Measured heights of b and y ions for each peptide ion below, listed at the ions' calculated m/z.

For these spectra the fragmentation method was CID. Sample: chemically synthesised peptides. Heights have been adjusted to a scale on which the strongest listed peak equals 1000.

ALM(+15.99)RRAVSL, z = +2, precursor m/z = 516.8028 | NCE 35
219.134[100] <y2>
332.164[300] <b3>
351.224[200] <y6^2+>
407.739[1000] <b7^2+>
451.255[800] <b8^2+>
481.284[100] <y8^2+>
488.265[100] <b4>
701.442[200] <y6>

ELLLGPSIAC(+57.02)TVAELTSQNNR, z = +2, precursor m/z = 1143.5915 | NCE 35
356.218[73] <b3>
403.205[159] <y3>
469.302[61] <b4>
526.324[61] <b5>
531.263[232] <y4>
566.291[12] <y10^2+>
616.815[37] <y11^2+>
618.295[817] <y5>
623.376[37] <b6>
696.830[24] <y12^2+>
710.408[85] <b7>
719.343[1000] <y6>
732.349[24] <y13^2+>
788.891[159] <y14^2+>
823.492[183] <b8>
832.427[744] <y7>
880.933[195] <y16^2+>
894.529[146] <b9>
909.444[890] <y17^2+>
961.470[622] <y8>
965.986[171] <y18^2+>
1022.528[268] <y19^2+>
1032.507[963] <y9>
1054.560[122] <b10>
1131.575[219] <y10>
1155.608[24] <b11>
1232.623[293] <y11>
1254.676[195] <b12>
1325.713[159] <b13>
1392.654[329] <y12>
1454.756[146] <b14>
1463.691[671] <y13>
1567.840[98] <b15>
1576.775[49] <y14>
1663.807[49] <y15>
1668.888[85] <b16>
1755.920[37] <b17>
1760.860[134] <y16>
1817.881[159] <y17>
1883.978[24] <b18>

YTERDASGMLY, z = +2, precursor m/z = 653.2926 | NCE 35
265.118[10] <b2>
295.165[230] <y2>
426.206[30] <y3>
483.227[60] <y4>
506.214[240] <b9^2+>
550.262[50] <b4>
562.756[1000] <b10^2+>
570.259[50] <y5>
571.761[60] <y10^2+>
641.296[20] <y6>
665.289[40] <b5>
736.326[110] <b6>
823.358[120] <b7>
880.380[70] <b8>
912.424[20] <y8>
1011.420[650] <b9>
1041.467[30] <y9>
1124.504[220] <b10>

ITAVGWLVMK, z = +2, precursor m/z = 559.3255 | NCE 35
215.139[280] <b2>
278.153[100] <y2>
286.176[70] <b3>
338.696[10] <y5^2+>
367.207[40] <y6^2+>
377.222[100] <y3>
385.245[180] <b4>
416.741[40] <y7^2+>
442.266[130] <b5>
452.260[140] <y8^2+>
490.306[110] <y4>
502.784[210] <y9^2+>
628.345[90] <b6>
676.385[110] <y5>
733.407[690] <y6>
741.429[70] <b7>
832.475[230] <y7>
840.498[130] <b8>
903.512[1000] <y8>
971.538[140] <b9>
1004.560[80] <y9>

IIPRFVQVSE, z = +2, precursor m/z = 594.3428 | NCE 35
227.175[130] <b2>
235.092[180] <y2>
314.202[130] <b5^2+>
334.161[70] <y3>
427.766[40] <b7^2+>
462.219[120] <y4>
477.300[110] <b8^2+>
480.329[30] <b4>
481.259[1000] <y8^2+>
520.816[260] <b9^2+>
537.801[40] <y9^2+>
561.288[20] <y5>
627.398[20] <b5>
726.466[150] <b6>
854.525[140] <b7>
953.593[280] <b8>
961.510[560] <y8>
1040.625[50] <b9>

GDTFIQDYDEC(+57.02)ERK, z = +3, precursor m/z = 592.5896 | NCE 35
274.103[35] <b3>
361.169[35] <y5^2+>
421.172[35] <b4>
500.214[88] <y7^2+>
534.256[70] <b5>
557.727[105] <y8^2+>
621.756[474] <y9^2+>
678.298[1000] <y10^2+>
751.833[456] <y11^2+>
802.357[298] <y12^2+>

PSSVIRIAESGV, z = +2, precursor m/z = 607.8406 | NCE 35
185.092[30] <b2>
272.124[60] <b3>
371.193[200] <b4>
422.748[20] <y8^2+>
484.277[320] <b5>
640.378[20] <b6>
731.405[1000] <y7>
844.489[680] <y8>
943.557[100] <y9>
1030.589[220] <y10>
1040.573[40] <b10>
1117.621[80] <y11>

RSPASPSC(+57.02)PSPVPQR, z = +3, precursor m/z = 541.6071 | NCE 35
175.119[60] <y1>
200.619[20] <y3^2+>
244.140[40] <b2>
298.661[50] <b6^2+>
303.178[20] <y2>
341.193[20] <b3>
342.177[40] <b7^2+>
342.195[30] <y6^2+>
390.722[760] <y7^2+>
400.230[160] <y3>
412.230[20] <b4>
422.193[1000] <b8^2+>
470.719[80] <b9^2+>
499.262[210] <b5>
514.253[340] <y9^2+>
562.779[280] <y10^2+>
596.352[190] <y5>
606.296[30] <y11^2+>
612.296[90] <b12^2+>
641.814[110] <y12^2+>
660.822[30] <b13^2+>
683.383[80] <y6>
690.340[30] <y13^2+>
724.851[30] <b14^2+>
733.856[20] <y14^2+>
780.436[560] <y7>
843.378[260] <b8>
1027.463[10] <b10>

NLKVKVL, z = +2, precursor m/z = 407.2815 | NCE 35
132.102[128] <y1>
228.134[359] <b2>
231.170[256] <y2>
293.718[154] <y5^2+>
341.734[667] <b6^2+>
350.260[513] <y6^2+>
356.229[103] <b3>
359.265[128] <y3>
455.298[385] <b4>
458.334[436] <y4>
583.393[231] <b5>
586.429[1000] <y5>
682.461[282] <b6>
699.513[51] <y6>

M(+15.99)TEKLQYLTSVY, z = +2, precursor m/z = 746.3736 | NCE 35
249.090[77] <b2>
281.150[231] <y2>
368.182[231] <y3>
378.133[231] <b3>
455.721[154] <b7^2+>
469.229[308] <y4>
506.228[154] <b4>
512.263[769] <b8^2+>
562.786[1000] <b9^2+>
582.313[308] <y5>
606.302[308] <b10^2+>
619.312[308] <b5>
655.837[923] <b11^2+>
873.435[77] <y7>
910.434[461] <b7>
1023.518[923] <b8>
1124.566[769] <b9>
1211.598[308] <b10>